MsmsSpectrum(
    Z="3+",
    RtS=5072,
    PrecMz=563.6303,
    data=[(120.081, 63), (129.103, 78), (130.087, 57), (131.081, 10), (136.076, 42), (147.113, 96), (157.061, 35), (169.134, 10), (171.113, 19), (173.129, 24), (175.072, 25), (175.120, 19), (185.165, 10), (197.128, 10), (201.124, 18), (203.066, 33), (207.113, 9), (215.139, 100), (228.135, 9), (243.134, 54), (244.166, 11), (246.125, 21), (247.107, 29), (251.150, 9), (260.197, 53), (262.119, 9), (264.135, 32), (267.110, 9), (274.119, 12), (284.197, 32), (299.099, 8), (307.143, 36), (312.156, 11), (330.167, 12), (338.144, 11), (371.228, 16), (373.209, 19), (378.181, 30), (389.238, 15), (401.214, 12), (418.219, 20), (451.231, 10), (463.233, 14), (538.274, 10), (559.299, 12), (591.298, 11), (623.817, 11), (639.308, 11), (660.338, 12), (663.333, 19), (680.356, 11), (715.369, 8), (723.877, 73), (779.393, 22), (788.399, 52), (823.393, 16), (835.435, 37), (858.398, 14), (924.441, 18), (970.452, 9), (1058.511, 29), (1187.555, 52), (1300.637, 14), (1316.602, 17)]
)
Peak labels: 147.113 = y1 +K; 260.197 = y2 +L; 389.238 = y3 +E; 591.298 = y5 +SD; 559.299 = y9^2+; 623.817 = y10^2+ +E; 680.356 = y11^2+ +L; 723.877 = y12^2+ +S; 788.399 = y13^2+ +E; 243.134 = b2 +IE; 330.167 = b3 +S; 1300.637 = b11; 129.103 = y1-H2O; 130.087 = y1-NH3; 371.228 = y3-H2O; 715.369 = y12-NH3^2+; 779.393 = y13-H2O^2+; 312.156 = b3-H2O; 215.139 = a2
Sequence: IESLEQRELSDELK 99%
Modifications: none; Error: +3.7 ppm; Intensity explained: 44%; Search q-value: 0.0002; Taxon: Caenorhabditis elegans; Observed mass: 1687.869 Da

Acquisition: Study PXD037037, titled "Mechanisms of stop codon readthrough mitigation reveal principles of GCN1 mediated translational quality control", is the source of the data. Species in the dataset: Caenorhabditis elegans and Homo sapiens. Cleavage enzyme: trypsin. The instrument in this experiment was Q Exactive HF; ions were fragmented by HCD.